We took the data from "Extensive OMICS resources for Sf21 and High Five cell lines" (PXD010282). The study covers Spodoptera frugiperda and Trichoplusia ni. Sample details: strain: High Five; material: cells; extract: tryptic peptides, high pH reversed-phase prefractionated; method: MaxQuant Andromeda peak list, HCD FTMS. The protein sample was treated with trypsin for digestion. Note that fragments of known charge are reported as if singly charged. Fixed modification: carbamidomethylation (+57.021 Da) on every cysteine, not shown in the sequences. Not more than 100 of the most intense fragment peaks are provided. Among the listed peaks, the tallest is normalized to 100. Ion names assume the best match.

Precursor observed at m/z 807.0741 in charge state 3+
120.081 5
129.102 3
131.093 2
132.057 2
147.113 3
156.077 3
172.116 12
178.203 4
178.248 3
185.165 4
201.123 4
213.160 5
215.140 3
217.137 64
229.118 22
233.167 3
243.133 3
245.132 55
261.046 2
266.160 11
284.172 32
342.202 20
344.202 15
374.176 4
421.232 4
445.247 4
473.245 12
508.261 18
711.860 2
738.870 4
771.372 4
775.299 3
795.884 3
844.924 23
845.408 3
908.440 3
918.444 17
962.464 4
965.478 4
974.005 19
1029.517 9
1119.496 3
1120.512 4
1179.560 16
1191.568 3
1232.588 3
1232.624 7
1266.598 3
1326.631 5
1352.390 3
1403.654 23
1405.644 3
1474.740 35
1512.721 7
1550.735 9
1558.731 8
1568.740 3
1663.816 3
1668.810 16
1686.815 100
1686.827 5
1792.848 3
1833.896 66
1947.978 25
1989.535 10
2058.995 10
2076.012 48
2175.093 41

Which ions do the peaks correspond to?
147.113 (y1 +K), 284.172 (y2 +H), 421.232 (y3 +H), 508.261 (y4 +S), 962.464 (y8), 1232.624 (y11 +GGR), 1474.740 (y13 +LE), 1686.815 (y15 +PD), 1833.896 (y16 +F), 974.005 (y17++ +L), 2076.012 (y18 +E), 2175.093 (y19 +V), 245.132 (b2 +ML), 344.202 (b3 +V), 473.245 (b4 +E), 129.102 (y1-H2O), 266.160 (y2-H2O), 1668.810 (y15-H2O), 908.440 (y16-H2O++), 965.478 (y17-NH3++), 2058.995 (y18-NH3), 1029.517 (y18-H2O++), 217.137 (a2), 445.247 (a4), 185.165 (int LV-CO), 201.123 (int VE-CO), 213.160 (int LV), 215.140 (int EL-CO), 229.118 (int VE), 243.133 (int EL), 342.202 (int LVE), 120.081 (F immonium)

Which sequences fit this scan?
MLVELFPDLEGGRPIEDSHHK
Estimated confidence: firm, 99%

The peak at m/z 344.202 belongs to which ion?
At m/z 344.202 the ion is b3, which denotes the first 3 residues (MLV), charge 1+.

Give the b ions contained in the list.
b2, b3 and b4.